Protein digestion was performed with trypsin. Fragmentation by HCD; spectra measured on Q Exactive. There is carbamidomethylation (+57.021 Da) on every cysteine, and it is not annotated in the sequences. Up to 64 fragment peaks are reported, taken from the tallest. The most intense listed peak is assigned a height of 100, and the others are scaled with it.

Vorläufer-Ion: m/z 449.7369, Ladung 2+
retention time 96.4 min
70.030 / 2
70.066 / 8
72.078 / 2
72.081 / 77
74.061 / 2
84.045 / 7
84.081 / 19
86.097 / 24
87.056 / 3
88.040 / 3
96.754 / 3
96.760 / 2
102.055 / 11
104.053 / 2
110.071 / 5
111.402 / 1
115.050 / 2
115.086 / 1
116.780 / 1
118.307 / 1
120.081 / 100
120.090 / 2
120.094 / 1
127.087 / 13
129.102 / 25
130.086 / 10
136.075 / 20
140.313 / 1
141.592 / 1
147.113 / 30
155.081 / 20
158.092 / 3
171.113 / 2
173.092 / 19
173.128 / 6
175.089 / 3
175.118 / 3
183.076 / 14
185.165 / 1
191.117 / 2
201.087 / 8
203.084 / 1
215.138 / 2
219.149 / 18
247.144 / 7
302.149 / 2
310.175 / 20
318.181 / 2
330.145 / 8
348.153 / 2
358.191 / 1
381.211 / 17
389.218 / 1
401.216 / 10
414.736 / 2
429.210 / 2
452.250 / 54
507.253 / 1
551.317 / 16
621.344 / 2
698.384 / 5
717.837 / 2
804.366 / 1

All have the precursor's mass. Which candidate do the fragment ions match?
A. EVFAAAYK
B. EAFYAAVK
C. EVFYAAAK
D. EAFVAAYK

D. Ion matches (b and y): 4 for A, 5 for B, 1 for C and 8 for D.

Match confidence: very strong, 99%
Identified fragments: V immonium 72.081, E-H2O immonium 84.045, K-NH3 immonium 84.081, a1 102.055, F immonium 120.081, y1-H2O 129.102, y1-NH3 130.086, Y immonium 136.075, y1 147.113, VA internal 171.113, a2 173.092, b2-H2O 183.076, b2 201.087, FV-CO internal 219.149, FV internal 247.144, y2 310.175, AFV internal 318.181, b3-H2O 330.145, b3 348.153, y3 381.211, AFVA internal 389.218, b4-H2O 429.210, y4 452.250, y5 551.317, y6 698.384